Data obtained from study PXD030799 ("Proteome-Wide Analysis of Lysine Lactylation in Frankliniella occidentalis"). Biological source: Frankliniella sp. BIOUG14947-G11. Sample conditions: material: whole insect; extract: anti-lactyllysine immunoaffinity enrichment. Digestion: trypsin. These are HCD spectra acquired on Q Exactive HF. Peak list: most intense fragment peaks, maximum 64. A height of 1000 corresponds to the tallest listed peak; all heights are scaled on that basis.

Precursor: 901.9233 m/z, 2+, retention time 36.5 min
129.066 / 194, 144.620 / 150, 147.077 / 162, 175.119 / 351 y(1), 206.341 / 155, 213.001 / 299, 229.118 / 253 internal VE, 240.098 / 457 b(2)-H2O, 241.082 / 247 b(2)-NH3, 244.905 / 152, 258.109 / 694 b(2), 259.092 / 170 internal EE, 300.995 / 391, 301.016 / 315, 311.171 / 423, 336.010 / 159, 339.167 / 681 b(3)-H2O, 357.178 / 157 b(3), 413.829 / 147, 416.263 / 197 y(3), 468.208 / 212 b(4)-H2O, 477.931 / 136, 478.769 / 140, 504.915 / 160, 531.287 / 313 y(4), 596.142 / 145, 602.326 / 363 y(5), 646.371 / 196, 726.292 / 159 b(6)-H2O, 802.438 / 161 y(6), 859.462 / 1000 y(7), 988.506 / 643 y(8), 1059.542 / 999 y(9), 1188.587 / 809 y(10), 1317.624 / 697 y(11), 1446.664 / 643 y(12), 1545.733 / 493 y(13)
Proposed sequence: EQVEEEAEGK(lac)ADLQR (90%)
Formula: C73H119N21O32
Mass error: -0.5 ppm
Matched intensity: 74%
Order not shown by the fragments: E1-Q2, L13-Q14